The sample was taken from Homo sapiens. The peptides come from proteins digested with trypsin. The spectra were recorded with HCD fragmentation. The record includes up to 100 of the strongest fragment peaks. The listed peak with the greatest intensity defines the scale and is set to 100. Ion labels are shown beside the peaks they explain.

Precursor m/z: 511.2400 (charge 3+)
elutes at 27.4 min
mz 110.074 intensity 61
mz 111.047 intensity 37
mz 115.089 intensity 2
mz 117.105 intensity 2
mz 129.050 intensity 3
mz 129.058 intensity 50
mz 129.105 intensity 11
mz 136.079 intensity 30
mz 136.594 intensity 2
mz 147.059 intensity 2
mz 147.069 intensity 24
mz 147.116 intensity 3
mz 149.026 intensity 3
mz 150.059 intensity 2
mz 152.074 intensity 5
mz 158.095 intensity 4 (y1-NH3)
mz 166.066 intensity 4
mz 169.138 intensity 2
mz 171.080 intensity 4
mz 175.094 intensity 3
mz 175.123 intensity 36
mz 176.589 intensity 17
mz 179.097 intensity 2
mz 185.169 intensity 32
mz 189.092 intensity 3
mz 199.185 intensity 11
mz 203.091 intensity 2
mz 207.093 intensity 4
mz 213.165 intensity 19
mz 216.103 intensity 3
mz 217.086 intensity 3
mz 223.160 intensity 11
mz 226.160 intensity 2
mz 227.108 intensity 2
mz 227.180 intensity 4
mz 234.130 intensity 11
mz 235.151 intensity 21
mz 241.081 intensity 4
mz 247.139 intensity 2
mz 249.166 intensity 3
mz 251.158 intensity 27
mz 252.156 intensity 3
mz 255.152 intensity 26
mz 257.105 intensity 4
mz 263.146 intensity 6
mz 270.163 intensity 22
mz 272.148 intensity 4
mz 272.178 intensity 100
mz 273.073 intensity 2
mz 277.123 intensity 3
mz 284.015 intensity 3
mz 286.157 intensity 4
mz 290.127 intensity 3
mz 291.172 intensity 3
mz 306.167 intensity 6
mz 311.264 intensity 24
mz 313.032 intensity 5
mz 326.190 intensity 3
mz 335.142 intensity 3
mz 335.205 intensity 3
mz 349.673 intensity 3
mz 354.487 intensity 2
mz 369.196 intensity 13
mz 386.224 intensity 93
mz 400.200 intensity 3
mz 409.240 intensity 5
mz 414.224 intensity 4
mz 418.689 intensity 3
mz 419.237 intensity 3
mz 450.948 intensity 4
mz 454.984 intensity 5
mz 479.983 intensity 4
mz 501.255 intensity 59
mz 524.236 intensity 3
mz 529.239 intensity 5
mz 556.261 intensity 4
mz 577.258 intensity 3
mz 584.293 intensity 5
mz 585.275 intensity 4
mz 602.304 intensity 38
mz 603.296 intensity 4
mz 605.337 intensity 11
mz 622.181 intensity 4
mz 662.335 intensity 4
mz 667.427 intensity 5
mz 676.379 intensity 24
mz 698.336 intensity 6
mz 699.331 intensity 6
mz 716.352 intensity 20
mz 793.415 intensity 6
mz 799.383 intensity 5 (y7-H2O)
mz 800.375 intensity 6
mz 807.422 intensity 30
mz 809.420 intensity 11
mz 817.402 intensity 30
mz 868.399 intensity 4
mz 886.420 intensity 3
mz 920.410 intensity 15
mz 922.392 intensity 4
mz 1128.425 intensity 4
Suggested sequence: [Acetyl]-VYLHC[Carbamidomethyl]TNTDNPR
Reliability: 0.60
Could also be: C[Carbamidomethyl]SPSERRGHSSSGK, 0.15
Neutral mass: 1530.698 Da